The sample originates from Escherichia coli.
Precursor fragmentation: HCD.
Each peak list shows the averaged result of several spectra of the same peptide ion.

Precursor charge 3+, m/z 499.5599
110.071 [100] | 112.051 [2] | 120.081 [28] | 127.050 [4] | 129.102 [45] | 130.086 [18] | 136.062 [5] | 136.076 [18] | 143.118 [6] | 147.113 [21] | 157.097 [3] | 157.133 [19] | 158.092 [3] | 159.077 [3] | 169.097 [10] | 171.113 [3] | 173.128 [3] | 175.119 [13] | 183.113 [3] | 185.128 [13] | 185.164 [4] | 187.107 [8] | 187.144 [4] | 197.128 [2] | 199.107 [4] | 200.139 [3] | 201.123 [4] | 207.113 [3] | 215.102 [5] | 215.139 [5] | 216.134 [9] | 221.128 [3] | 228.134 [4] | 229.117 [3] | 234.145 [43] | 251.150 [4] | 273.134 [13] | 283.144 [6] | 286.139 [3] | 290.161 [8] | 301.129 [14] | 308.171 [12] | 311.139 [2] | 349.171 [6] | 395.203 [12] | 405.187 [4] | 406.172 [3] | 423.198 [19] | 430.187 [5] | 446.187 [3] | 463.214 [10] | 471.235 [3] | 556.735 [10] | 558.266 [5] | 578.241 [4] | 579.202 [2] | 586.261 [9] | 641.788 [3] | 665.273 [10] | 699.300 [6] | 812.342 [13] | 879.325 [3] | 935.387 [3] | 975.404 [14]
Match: VDGLHYFSDNDSK [99%]
Formula: C65H93N17O24 | Theoretical neutral mass: 1495.6579 Da | Matched intensity: 73% | Bonds covered: 11 of 12 | Order taken from the database: G3-L4
Peak labels: imm. H 110.071; imm. F 120.081; y_1-18 129.102; y_1-17 130.086; imm. Y 136.076; internal GL-28 143.118; y_1 147.113; internal GL 171.113; a_2 187.107; b_2 215.102; y_2-18 216.134; y_2 234.145; internal LH 251.150; internal HY-28 273.134; internal YF-28 283.144; internal DGL 286.139; internal HY 301.129; internal GLH 308.171; internal YF 311.139; y_3 349.171; internal DGLH 423.198; y_4-17 446.187; y_4 463.214; internal GLHY 471.235; y_9(2+) 556.735; y_5 578.241; y_11(2+) 641.788; y_6 665.273; y_12(2+) 699.300; y_7 812.342; y_8 975.404